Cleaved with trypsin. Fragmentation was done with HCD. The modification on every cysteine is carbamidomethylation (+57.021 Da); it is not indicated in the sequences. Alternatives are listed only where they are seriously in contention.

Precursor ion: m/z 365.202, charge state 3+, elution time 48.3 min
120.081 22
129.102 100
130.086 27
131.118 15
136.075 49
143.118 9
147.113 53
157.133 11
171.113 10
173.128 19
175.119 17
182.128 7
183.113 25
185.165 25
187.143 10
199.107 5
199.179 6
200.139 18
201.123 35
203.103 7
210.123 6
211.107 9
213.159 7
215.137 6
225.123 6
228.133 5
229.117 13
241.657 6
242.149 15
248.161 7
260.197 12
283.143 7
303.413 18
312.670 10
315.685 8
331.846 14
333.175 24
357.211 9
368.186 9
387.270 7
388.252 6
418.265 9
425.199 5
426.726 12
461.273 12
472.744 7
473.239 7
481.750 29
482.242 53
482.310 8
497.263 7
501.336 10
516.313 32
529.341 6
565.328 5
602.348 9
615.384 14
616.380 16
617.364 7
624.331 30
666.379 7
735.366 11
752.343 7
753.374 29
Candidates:
1) IQVEYKGEK (near certain)
Modified residues: none
Molecular formula: C49H80N12O16
Monoisotopic mass: 1092.5815 Da
Intensity explained: 47%
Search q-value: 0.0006
Neutral mass: 1092.584 Da
Order not shown by the fragments: I1-Q2, G7-E8
Ions assigned: {"129.10": "y1-H2O", "482.24": "y8-NH3 2+", "147.11": "y1", "136.08": "imm. Y", "624.33": "y5", "481.75": "y8-H2O 2+", "753.37": "y6", "130.09": "y1-NH3", "333.18": "y3", "242.15": "b2", "426.73": "y7 2+", "461.27": "y4", "735.37": "y6-H2O", "312.67": "y5 2+", "368.19": "y6-H2O 2+", "225.12": "b2-NH3"}